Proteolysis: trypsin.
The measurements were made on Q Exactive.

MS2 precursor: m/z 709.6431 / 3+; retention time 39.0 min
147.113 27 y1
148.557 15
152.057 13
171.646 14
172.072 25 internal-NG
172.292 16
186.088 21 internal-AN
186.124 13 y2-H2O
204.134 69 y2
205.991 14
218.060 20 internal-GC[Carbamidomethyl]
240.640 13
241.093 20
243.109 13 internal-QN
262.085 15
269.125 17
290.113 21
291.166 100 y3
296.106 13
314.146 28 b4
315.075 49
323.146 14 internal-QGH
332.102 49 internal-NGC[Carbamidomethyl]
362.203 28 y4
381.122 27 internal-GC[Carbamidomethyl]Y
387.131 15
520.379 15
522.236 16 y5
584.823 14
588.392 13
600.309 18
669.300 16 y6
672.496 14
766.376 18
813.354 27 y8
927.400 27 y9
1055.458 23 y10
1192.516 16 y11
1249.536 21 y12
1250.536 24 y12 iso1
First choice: AANGC[Carbamidomethyl]YIQGHQNGSFC[Carbamidomethyl]ASGK [0.99]
Modifications: carbamidomethylation on C5 and carbamidomethylation on C16 | Calculated monoisotopic mass: 2125.9058 Da | Bonds covered: 12 of 19 | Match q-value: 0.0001 | Precursor neutral mass: 2125.907 Da